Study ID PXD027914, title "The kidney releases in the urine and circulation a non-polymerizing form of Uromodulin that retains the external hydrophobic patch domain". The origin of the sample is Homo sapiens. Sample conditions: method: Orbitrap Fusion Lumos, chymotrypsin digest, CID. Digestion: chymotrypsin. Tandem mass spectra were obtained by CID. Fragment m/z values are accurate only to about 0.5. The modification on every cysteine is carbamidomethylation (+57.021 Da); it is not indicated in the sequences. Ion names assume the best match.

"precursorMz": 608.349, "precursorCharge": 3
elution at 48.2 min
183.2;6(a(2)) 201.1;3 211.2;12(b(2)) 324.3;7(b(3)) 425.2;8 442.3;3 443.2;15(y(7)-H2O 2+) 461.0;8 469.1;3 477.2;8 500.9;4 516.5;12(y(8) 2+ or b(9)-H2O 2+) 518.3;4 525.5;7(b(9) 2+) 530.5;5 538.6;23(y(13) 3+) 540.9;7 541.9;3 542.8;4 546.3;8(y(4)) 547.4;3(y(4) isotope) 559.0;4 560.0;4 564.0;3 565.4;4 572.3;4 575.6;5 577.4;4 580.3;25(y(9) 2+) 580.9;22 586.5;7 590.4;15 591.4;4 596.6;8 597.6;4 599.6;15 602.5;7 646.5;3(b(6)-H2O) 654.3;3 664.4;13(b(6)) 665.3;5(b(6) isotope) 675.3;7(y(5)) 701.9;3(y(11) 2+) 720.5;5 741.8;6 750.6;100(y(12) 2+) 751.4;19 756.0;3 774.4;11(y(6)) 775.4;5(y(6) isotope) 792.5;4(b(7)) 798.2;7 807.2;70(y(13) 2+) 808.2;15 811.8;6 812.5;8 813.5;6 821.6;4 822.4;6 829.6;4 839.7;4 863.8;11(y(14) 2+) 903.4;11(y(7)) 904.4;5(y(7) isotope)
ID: PILPKDKKEVEIREE (firm)
Modified residues: none | Chemical formula: C81H139N21O26 | Monoisotopic mass: 1822.0200 Da | Intensity explained: 58% | Backbone bonds with an ion: 10 of 14 | Source protein: Mannosyl-oligosaccharide 1,2-alpha-mannosidase IA (MAN1A1, P33908) | Location: 639-653 | Organism: Homo sapiens | Order taken from the database: K5-D6, I12-E15